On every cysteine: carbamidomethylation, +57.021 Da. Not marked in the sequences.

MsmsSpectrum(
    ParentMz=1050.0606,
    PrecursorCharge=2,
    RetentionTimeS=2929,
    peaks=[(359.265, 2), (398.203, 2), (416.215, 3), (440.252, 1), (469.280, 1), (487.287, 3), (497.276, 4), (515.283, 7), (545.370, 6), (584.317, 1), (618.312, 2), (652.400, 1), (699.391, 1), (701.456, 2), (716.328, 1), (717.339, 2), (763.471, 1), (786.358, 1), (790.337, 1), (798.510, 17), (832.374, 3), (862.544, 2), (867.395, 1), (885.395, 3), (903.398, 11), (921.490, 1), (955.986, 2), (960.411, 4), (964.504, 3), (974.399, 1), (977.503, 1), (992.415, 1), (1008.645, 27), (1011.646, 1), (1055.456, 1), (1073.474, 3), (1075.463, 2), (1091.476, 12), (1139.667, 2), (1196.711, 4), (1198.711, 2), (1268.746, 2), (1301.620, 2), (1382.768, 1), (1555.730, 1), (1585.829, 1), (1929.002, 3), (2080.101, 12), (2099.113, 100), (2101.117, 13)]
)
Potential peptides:
1. AVSGTVSDN[Deamidated]AGMPLPGVSVLVK (secure, 98%)
PTMs: deamidation on N9; Precursor error: +4.1 ppm; Explained intensity: 80%; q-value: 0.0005; Observed mass: 2098.107 Da; Order not shown by the fragments: A1-V2, G4-T5, S7-D8, P13-L14, G16-V17, S18-V19, L20-K22
Marked peaks: 359.27 (y3), 545.37 (y5), 701.46 (y7), 798.51 (y8), 1008.65 (y10), 1139.67 (y11), 1196.71 (y12), 1382.77 (y14), 921.49 (y19++), 1929.00 (y20), 416.22 (b5), 515.28 (b6), 717.34 (b8), 832.37 (b9), 903.40 (b10), 960.41 (b11), 1091.48 (b12), 1301.62 (b14), 955.99 (y20-H2O++), 398.20 (b5-H2O), 497.28 (b6-H2O), 885.40 (b10-H2O), 1073.47 (b12-H2O), 487.29 (a6), 2099.11 (precursor), 440.25 (PGVSV internal)

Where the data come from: The analysed material came from Flavobacterium johnsoniae. The proteins underwent trypsin digestion. The data come from timsTOF Pro.